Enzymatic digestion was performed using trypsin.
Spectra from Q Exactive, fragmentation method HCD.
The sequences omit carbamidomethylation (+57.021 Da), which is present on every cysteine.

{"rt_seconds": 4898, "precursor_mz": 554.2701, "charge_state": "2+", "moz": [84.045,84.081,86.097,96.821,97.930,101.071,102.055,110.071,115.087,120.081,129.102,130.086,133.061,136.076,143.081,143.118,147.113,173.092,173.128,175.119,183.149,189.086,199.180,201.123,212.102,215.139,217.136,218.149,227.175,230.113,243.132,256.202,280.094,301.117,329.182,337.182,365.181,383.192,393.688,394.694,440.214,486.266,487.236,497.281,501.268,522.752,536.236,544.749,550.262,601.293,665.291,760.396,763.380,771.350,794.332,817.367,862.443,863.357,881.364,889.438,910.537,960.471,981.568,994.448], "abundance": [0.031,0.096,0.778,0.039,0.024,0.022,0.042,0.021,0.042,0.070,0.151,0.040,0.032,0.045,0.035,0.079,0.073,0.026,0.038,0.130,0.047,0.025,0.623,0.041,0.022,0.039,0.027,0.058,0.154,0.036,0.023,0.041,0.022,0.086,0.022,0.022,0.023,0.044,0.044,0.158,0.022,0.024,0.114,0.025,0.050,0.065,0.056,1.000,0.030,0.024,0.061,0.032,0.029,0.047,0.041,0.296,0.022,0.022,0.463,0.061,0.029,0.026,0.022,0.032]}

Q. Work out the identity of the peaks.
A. 84.05 [imm. E-H2O], 86.10 [imm. L/I], 102.06 [imm. E], 175.12 [y1], 199.18 [a2], 227.18 [b2], 486.27 [y4-CH4SO], 550.26 [y4], 601.29 [y5-CH4SO], 665.29 [y5], 794.33 [y6], 817.37 [y7-CH4SO], 863.36 [y7-H2O], 881.36 [y7], 994.45 [y8]

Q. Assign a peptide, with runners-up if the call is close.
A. LISEDM[+15.9949]LDR 99%

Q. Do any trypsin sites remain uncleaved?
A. None were missed.

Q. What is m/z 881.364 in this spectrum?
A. At m/z 881.364 the ion is y7, which denotes the last 7 residues (SEDMLDR), charge 1+.

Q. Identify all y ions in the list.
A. y1, y4, y5, y6, y7 and y8.